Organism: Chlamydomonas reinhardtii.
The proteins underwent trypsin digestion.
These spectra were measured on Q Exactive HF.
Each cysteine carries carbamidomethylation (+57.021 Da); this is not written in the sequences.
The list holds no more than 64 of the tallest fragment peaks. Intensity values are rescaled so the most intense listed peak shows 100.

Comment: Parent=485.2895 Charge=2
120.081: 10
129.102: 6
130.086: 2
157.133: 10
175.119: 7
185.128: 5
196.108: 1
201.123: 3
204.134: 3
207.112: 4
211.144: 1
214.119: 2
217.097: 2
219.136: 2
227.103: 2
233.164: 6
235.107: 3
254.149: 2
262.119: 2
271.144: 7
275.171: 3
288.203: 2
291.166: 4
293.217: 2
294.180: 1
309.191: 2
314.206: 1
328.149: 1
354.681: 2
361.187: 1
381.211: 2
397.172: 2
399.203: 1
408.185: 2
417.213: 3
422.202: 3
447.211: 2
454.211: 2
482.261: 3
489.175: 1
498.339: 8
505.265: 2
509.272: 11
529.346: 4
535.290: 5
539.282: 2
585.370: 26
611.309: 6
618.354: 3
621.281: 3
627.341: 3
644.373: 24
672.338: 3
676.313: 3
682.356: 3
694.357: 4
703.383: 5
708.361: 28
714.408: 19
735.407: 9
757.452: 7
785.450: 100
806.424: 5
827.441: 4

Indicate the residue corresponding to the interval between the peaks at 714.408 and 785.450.
Peak-to-peak difference 71.042; matches alanine (A), residue mass 71.037.

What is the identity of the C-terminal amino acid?
Arginine, R.

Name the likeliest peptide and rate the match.
AIAESPLLR (confident, 99%)

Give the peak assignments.
y1+	175.119
y2+	288.203
y4+	498.339
y5+	585.370
y6+	714.408
y7+	785.450
b2+	185.128
a2+	157.133
internal PL	211.144